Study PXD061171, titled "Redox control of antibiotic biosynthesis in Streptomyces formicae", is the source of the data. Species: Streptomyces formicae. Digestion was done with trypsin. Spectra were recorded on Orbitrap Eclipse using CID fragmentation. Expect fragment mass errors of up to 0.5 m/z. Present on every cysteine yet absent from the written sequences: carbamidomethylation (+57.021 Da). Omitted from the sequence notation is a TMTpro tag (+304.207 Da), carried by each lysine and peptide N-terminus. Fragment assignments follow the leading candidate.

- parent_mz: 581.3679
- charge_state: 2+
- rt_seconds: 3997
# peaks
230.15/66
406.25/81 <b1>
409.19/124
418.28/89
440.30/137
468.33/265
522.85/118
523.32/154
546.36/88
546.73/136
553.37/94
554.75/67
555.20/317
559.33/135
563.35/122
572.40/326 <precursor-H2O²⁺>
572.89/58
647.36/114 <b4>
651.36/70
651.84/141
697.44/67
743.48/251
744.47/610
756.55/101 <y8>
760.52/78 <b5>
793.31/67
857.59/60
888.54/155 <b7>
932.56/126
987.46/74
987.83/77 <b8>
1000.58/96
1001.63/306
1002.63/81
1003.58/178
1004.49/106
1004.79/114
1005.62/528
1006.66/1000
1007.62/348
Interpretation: TGALLGAVR
Assignment confidence: probable, 90%
Formula: C45[13C]7H93N13[15N]2O14 | Monoisotopic mass: 1160.7202 Da | Error: +0.9 ppm | Cleavages seen: 5 of 8 | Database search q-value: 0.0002 | From protein: Gamma-glutamyl-hercynylcysteine sulfoxide hydrolase (egtC, A0A291QLX8) | Residues: 81-89 | Species: Streptomyces formicae | Residues the ladder does not order: G2-L4, G6-A7